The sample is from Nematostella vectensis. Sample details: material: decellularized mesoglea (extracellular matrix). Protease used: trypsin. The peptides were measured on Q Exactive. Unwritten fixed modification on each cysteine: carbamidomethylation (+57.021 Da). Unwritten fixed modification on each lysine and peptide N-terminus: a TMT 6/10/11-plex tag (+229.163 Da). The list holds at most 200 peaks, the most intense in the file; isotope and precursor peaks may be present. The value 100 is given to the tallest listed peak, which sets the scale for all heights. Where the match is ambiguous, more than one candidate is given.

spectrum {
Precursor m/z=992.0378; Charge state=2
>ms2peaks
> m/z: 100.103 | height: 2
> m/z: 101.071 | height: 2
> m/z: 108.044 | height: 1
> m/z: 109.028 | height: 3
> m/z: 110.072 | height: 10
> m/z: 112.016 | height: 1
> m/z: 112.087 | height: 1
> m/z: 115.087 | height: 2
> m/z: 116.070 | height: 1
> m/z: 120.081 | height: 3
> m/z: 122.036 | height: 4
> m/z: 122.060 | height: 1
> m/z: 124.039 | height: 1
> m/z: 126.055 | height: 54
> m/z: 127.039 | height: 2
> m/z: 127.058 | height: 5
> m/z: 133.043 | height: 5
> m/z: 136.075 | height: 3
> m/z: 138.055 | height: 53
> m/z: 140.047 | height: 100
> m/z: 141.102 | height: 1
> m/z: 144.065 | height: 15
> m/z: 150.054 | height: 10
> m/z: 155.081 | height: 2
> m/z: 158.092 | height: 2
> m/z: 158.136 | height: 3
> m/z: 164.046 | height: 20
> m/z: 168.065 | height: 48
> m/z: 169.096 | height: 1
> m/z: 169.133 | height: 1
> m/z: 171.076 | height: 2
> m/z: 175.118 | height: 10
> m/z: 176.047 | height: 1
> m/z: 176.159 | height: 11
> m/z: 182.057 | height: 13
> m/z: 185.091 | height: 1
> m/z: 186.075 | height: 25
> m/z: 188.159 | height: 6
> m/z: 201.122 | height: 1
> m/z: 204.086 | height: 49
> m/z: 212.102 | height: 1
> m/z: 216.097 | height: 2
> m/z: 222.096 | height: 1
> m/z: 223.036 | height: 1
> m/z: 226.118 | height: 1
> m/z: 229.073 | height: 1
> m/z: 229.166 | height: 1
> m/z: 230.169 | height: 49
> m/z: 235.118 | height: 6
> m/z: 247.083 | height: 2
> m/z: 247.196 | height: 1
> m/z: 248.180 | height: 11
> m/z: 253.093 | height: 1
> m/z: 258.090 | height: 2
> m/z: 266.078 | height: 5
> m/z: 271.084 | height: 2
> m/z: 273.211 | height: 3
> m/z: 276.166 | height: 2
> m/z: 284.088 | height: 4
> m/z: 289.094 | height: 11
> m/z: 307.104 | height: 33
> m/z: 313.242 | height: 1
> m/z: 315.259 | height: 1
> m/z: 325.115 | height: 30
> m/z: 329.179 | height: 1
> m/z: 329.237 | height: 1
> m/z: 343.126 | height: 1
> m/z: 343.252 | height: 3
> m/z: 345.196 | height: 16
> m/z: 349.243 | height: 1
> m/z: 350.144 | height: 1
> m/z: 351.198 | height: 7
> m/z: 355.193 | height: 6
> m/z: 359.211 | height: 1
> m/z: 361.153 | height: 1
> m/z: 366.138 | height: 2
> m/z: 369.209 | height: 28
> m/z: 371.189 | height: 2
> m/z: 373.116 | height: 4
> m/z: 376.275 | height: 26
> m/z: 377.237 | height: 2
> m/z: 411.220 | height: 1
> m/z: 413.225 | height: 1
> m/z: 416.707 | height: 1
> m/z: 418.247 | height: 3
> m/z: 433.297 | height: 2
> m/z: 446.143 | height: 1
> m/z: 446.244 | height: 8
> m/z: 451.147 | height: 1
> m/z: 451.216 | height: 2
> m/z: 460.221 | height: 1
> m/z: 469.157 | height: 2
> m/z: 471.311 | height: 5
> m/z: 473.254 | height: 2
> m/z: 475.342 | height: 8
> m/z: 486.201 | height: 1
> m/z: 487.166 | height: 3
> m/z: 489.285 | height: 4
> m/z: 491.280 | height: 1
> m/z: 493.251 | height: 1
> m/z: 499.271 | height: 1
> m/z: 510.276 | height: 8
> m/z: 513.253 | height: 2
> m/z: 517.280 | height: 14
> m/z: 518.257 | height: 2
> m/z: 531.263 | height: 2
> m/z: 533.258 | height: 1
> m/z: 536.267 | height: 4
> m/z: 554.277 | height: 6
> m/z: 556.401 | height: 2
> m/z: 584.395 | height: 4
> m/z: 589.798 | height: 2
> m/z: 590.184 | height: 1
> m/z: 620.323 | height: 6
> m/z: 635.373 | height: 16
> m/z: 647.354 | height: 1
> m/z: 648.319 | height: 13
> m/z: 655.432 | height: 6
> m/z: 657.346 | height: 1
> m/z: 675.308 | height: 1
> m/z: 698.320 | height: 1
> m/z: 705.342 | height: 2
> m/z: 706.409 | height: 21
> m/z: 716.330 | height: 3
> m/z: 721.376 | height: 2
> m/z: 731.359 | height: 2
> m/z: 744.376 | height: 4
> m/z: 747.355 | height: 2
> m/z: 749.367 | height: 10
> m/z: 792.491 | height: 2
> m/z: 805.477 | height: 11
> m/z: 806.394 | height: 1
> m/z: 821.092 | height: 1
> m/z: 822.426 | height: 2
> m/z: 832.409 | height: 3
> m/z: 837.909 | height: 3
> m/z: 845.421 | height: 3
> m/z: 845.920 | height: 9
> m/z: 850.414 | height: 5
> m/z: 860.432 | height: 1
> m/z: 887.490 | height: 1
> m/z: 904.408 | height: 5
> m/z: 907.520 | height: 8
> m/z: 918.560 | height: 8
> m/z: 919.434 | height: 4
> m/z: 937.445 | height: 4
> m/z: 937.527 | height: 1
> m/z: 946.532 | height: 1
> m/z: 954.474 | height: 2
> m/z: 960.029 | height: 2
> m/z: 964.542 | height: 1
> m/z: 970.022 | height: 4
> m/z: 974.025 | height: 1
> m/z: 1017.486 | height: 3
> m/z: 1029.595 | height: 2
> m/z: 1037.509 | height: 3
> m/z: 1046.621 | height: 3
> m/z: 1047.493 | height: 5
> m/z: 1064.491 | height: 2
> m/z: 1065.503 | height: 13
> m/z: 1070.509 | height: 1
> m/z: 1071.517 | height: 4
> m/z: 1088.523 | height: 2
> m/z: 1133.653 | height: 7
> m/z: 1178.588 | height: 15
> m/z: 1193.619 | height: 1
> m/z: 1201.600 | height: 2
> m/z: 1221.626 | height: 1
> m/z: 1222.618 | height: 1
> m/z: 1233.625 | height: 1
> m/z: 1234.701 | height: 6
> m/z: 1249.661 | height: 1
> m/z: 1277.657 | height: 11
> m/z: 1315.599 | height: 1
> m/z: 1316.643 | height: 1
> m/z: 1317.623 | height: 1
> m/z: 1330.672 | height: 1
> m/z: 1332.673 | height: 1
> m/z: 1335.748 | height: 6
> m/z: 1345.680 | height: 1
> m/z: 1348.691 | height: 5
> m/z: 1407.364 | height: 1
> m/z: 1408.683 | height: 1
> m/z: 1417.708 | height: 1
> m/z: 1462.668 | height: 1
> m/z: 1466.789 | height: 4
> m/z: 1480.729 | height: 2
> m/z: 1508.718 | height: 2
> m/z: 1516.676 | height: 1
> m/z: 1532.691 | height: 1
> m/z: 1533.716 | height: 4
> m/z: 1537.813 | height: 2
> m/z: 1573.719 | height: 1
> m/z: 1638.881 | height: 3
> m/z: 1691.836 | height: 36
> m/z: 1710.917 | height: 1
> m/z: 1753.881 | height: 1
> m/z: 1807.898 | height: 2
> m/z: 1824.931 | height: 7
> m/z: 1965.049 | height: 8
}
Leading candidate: DTAMTTSQLVACVK, 0.99
Chemical formula: C78[13C]8H149N19[15N]2O27S2
From protein: Talin (NEMVEDRAFT_v1g159935, A7RL15)
Position in protein: 724-737
Species: Nematostella vectensis
Precursor neutral mass: 1982.061 Da
Order taken from the database: none
Peaks accounted for: {"376.275": "y1", "475.342": "y2", "635.373": "y3", "706.409": "y4", "805.477": "y5", "918.560": "y6", "1046.621": "y7", "1133.653": "y8", "1234.701": "y9", "1335.748": "y10", "1466.789": "y11", "1537.813": "y12", "1638.881": "y13", "345.196": "b1", "446.244": "b2", "517.280": "b3", "648.319": "b4", "749.367": "b5", "850.414": "b6", "937.445": "b7", "1065.503": "b8", "1178.588": "b9", "1277.657": "b10", "1348.691": "b11", "1508.718": "b12", "1029.595": "y7-NH3", "499.271": "b3-H2O", "731.359": "b5-H2O", "832.409": "b6-H2O", "919.434": "b7-H2O", "1047.493": "b8-H2O", "1330.672": "b11-H2O", "418.247": "a2", "489.285": "a3", "620.323": "a4", "721.376": "a5", "1037.509": "a8", "1249.661": "a10", "1480.729": "a12", "329.179": "internal SQL", "101.071": "imm. Q", "133.043": "imm. C(cam)", "230.169": "cleaved tag"}